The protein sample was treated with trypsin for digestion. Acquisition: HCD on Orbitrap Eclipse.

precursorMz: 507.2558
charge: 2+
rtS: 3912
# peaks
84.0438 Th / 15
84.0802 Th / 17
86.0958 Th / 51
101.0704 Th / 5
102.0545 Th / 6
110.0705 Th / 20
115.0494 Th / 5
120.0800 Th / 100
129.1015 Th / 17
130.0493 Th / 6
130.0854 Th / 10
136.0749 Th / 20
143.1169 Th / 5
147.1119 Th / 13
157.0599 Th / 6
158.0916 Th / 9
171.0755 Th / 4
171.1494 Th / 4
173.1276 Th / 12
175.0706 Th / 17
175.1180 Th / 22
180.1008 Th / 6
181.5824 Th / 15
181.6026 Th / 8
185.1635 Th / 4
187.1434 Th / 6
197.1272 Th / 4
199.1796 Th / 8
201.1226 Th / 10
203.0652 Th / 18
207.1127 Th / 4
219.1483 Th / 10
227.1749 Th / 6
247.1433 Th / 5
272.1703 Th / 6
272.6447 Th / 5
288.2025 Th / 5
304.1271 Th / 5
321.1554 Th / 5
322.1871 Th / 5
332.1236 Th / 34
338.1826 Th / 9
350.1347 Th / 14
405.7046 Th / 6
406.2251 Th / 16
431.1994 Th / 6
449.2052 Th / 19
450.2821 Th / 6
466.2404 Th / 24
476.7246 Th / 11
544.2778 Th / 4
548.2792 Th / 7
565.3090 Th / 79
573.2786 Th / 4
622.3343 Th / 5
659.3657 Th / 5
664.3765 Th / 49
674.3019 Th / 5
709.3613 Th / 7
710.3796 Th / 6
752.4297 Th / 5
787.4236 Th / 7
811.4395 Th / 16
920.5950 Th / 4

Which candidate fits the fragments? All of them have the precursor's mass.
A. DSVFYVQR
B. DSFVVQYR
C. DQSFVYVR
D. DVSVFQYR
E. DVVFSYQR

Which one? B, DSFVVQYR. b and y ions matched in the spectrum: 6 for A, 11 for B, 1 for C, 4 for D and 3 for E.

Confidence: 99%
Fragment annotation: 84.04 -> imm(Q-NH3) | 101.07 -> imm(Q) | 120.08 -> imm(F) | 136.07 -> imm(Y) | 158.09 -> y1-NH3 | 175.07 -> a2 | 175.12 -> y1 | 203.07 -> b2 | 219.15 -> internal FV-CO | 247.14 -> internal FV | 321.16 -> y2-NH3 | 332.12 -> b3-H2O | 338.18 -> y2 | 350.13 -> b3 | 406.23 -> y6 2+ | 431.20 -> b4-H2O | 449.21 -> b4 | 466.24 -> y3 | 548.28 -> b5 | 565.31 -> y4 | 664.38 -> y5 | 811.44 -> y6